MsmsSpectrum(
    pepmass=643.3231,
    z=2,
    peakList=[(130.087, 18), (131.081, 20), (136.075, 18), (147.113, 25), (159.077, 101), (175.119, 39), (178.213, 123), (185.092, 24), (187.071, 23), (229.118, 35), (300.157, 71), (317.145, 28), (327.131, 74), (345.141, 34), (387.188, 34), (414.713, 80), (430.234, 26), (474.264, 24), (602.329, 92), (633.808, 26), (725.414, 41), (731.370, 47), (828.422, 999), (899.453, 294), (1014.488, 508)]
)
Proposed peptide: SAIDAPEGAGLER - 0.99
Intensity explained: 84% | Backbone bonds with an ion: 8 of 12 | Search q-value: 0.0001 | Order not fixed by the main ion series: S1-A2, G8-A9, G10-E12
Assignments: {"a2": 131.08, "b2": 159.08, "y1": 175.12, "internal DA": 187.07, "internal ID": 229.12, "internal AID": 300.16, "b4": 387.19, "y8(2+)": 414.71, "y4": 474.26, "y6": 602.33, "y7": 731.37, "y8": 828.42, "y9": 899.45, "y10": 1014.49}

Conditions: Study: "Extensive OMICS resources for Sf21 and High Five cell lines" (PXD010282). The study covers Spodoptera frugiperda and Trichoplusia ni. The protease used was trypsin. Fragments with a clear isotope pattern were recalculated as singly charged ions.